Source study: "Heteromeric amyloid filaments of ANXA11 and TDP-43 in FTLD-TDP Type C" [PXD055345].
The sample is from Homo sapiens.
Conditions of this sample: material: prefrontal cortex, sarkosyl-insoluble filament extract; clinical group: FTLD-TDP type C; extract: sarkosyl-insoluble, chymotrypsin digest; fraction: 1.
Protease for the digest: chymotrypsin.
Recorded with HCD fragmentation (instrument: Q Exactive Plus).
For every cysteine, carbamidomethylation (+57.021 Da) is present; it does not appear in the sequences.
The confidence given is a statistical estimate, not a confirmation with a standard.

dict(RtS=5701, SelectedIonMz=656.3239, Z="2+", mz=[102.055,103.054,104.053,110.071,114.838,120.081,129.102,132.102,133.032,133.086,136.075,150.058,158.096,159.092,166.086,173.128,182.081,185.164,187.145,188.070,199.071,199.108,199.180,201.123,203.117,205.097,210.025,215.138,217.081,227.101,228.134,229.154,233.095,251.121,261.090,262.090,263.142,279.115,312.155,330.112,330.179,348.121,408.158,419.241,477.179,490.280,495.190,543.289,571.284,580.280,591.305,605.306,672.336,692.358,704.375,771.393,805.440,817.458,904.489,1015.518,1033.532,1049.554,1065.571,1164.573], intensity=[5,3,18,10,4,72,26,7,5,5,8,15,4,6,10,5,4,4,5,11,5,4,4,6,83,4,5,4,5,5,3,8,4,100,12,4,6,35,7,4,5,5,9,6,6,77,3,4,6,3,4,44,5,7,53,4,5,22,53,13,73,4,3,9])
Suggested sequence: FMESLVDARML
Assignment confidence: 99%
Mods: none; Precursor mass error: -2.3 ppm; Explained intensity: 69%; Backbone bonds with an ion: 10 of 10; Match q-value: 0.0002; Taxon: Homo sapiens; Order not shown by the fragments: none
Ions assigned: {"102.055": "immonium E", "104.053": "immonium M", "120.081": "immonium F", "132.102": "y1", "173.128": "int. SL-28", "199.071": "int. ES-18", "201.123": "int. SL", "217.081": "int. ES", "233.095": "int. ME-28", "251.121": "a2", "261.090": "int. ME", "263.142": "y2", "279.115": "b2", "330.112": "int. MES-18", "348.121": "int. MES", "408.158": "b3", "419.241": "y3", "477.179": "b4-18", "490.280": "y4", "495.190": "b4", "605.306": "y5", "704.375": "y6", "817.458": "y7", "904.489": "y8", "1015.518": "y9-18", "1033.532": "y9", "1164.573": "y10"}